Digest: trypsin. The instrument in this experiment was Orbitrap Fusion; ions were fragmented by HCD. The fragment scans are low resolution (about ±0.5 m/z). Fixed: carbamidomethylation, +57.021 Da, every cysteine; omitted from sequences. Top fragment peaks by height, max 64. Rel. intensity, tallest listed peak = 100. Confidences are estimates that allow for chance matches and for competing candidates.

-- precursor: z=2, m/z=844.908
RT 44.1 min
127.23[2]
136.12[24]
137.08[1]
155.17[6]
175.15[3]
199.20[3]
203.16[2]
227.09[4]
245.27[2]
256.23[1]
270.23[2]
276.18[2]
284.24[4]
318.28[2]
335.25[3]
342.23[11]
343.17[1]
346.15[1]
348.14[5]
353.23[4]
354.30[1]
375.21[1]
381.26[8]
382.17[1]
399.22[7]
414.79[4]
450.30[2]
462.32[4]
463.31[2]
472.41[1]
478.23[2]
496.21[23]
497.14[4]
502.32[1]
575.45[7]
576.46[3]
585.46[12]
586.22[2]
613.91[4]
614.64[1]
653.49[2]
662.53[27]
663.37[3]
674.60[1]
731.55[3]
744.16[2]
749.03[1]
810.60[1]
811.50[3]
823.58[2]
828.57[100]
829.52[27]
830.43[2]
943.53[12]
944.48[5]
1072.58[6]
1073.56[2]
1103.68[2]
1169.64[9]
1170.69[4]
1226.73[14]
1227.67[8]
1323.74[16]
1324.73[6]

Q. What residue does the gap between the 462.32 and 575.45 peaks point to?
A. gap=113.13; residue=leucine or isoleucine (L/I); residue mass=113.08

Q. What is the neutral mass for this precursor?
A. The neutral mass is 1687.801 Da, from (m/z − 1.00728) × 2.

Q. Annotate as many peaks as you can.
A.
136.12 → imm. Y
203.16 → b(2)
276.18 → y(2)
348.14 → b(3)-H2O
414.79 → y(8)++
462.32 → y(4)
575.45 → y(5)
576.46 → y(5) isotope
585.46 → y(11)++
613.91 → y(12)++
662.53 → y(13)++
731.55 → y(7)
744.16 → y(14)++
811.50 → y(8)-NH3
828.57 → y(8)
829.52 → y(8) isotope
943.53 → y(9)
944.48 → y(9) isotope
1072.58 → y(10)
1073.56 → y(10) isotope
1169.64 → y(11)
1170.69 → y(11) isotope
1226.73 → y(12)
1323.74 → y(13)
1324.73 → y(13) isotope

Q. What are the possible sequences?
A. DSYPGPEDPGVISVTR
Estimated confidence: confident

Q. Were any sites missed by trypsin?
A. None present.

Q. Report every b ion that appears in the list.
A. b2.

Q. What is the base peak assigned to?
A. The ion y(8) gives the peak at m/z 828.57; it corresponds to the last 8 residues (PGVISVTR), charge 1+.

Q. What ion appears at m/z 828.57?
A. Assignment for m/z 828.57: y(8), i.e. the last 8 residues (PGVISVTR), charge 1+.